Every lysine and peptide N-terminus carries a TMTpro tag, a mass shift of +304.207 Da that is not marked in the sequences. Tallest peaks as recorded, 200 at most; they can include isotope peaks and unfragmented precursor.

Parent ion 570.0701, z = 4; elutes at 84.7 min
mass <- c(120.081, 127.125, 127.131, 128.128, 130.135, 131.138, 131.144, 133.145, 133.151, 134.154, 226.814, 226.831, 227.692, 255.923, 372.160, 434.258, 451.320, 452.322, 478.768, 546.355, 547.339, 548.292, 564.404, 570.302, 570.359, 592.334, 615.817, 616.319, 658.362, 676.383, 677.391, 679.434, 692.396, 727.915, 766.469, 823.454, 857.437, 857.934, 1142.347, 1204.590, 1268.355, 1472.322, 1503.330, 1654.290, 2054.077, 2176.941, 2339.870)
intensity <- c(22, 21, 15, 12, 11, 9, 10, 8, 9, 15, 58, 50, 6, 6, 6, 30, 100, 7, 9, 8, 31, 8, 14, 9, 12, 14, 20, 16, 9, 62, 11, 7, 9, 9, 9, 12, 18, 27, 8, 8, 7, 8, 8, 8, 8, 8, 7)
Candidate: no peptide assigned

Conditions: Cleaved with trypsin. Recorded on Orbitrap Fusion Lumos.